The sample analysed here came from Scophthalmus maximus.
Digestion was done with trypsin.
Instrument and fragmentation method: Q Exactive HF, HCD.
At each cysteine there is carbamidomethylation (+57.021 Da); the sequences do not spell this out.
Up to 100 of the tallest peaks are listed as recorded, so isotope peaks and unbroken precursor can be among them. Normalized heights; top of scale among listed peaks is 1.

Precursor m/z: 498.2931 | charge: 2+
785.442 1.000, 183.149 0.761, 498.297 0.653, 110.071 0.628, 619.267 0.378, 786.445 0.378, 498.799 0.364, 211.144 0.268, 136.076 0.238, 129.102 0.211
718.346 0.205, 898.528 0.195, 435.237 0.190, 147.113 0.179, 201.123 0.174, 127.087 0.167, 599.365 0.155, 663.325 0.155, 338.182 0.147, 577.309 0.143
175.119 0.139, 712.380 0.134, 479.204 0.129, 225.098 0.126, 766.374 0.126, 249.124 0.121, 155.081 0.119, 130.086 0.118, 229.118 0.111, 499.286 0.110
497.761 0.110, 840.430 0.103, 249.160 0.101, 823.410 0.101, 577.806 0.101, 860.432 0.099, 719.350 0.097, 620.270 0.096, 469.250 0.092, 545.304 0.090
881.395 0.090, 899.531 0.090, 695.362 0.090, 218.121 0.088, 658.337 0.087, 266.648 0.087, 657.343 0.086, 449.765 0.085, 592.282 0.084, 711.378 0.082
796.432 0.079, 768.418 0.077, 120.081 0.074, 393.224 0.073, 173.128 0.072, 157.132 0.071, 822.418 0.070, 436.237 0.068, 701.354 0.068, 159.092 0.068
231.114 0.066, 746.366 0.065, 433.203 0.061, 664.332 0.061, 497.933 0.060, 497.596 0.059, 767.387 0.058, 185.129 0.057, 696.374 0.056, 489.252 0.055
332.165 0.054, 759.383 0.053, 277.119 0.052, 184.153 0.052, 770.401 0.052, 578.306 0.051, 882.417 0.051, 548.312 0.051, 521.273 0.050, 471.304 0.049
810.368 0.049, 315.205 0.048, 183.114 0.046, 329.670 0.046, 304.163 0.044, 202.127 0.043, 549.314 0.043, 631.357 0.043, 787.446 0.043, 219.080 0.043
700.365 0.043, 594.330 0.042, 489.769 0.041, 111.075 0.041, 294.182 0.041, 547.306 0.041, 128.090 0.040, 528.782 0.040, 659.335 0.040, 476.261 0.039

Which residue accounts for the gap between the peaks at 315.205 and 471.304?
The peaks are 156.099 apart, matching arginine (R) with residue mass 156.101.

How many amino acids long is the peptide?
The peptide is 8 residues long.

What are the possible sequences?
PIWQRPAK
Confidence: 0.99

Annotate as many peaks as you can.
- 129.102: y1-H2O
- 130.086: y1-NH3
- 147.113: y1
- 159.092: immonium W
- 183.149: a2
- 184.153: a2 13C
- 201.123: y2-NH3
- 202.127: y2-NH3 13C
- 211.144: b2
- 315.205: y3
- 393.224: y6(2+)
- 449.765: y7(2+)
- 471.304: y4
- 599.365: y5
- 768.418: y6-NH3
- 785.442: y6
- 786.445: y6 13C
- 787.446: y6 13C2
- 898.528: y7
- 899.531: y7 13C

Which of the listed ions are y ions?
y1, y3, y4, y5, y6 and y7.

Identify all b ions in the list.
b2.

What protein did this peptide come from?
Endoplasmin (hsp90b1, A0A2U9BVA6), residues 423 to 430 (shared; other genes: 1).

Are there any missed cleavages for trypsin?
Missed cleavages: none.